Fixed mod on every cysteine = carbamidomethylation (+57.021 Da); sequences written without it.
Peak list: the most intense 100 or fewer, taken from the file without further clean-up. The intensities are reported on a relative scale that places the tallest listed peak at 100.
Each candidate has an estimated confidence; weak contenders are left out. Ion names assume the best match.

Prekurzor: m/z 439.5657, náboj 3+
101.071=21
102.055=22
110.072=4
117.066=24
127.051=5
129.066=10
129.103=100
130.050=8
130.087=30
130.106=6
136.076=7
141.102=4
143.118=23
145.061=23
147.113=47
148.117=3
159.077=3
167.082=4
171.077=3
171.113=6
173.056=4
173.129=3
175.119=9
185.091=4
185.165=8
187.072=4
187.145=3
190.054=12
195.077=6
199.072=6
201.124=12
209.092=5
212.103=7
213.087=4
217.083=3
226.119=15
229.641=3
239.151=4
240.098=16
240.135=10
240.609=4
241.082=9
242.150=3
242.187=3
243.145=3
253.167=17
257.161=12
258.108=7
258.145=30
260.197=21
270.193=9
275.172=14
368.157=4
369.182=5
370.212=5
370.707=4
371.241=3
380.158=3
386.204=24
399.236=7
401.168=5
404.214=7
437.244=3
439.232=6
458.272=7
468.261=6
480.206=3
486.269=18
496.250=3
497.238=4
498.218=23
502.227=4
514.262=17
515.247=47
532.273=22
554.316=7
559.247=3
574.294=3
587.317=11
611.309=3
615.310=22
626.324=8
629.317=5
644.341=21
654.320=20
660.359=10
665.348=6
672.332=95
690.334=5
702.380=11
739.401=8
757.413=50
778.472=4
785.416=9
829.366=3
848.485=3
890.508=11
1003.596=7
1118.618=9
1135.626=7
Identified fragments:
ion	m/z
y1 +K	147.113
y2 +Q	275.172
y3 +E	404.214
y4 +Q	532.273
y6 +GL	702.380
b2 +LR	270.193
b3 +E	399.236
b4 +S	486.269
b5 +E	615.310
b6 +G	672.332
b7 +L	785.416
y1-H2O	129.103
y1-NH3	130.087
y2-H2O	257.161
y2-NH3	258.145
y3-H2O	386.204
y4-H2O	514.262
y4-NH3	515.247
b2-NH3	253.167
b4-H2O	468.261
b6-H2O	654.320
a3	371.241
a4	458.272
a5	587.317
a6	644.341
internal-RESE	502.227
imm. Q	101.071
imm. E	102.055
y1-H2O M+1	130.106
y1 M+1	148.117
Best match: LRESEGLQEQK
Confidence: 0.99
Bond coverage: 9 of 10 | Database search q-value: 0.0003 | Species: Homo sapiens | Stretches of unproven order: L1-R2

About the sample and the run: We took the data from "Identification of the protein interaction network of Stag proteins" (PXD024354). Derived from Homo sapiens. Proteolytic enzyme: trypsin. What were the spectra measured on? Q Exactive. Multiply charged fragments may be listed at their singly charged m/z, since the data were charge-deconvoluted.